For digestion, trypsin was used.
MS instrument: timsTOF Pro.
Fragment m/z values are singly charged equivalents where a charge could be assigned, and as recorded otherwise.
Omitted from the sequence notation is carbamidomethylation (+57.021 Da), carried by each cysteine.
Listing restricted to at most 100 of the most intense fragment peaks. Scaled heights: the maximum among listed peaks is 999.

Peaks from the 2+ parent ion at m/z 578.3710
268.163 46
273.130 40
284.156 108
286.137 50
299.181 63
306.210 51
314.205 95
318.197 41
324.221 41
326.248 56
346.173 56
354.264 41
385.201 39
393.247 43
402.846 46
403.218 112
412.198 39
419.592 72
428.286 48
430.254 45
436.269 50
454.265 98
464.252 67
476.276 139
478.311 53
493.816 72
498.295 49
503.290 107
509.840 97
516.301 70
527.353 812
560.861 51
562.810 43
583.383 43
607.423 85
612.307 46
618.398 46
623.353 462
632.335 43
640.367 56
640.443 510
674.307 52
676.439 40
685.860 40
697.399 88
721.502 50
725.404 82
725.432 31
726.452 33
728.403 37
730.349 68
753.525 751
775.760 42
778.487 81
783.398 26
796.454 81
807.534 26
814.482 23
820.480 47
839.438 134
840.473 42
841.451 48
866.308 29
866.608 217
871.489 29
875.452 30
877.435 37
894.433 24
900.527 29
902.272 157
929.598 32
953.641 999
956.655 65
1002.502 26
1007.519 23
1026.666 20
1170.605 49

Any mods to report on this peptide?
Nope.

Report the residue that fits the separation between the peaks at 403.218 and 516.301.
The interval measures 113.083 and matches leucine or isoleucine (L/I), residue mass 113.084.

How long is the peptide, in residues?
A total of 11 residues.

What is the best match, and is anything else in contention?
1. TTSLILPGIIK | 99%

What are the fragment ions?
  527.353 y5
  640.443 y6
  753.525 y7
  866.608 y8
  953.641 y9
  403.218 b4
  516.301 b5
  726.452 b7
  385.201 b4-18
  498.295 b5-18

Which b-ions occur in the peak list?
b4, b5 and b7.

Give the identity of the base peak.
m/z 953.641 is due to y9, that is, the last 9 residues (SLILPGIIK), charge 1+.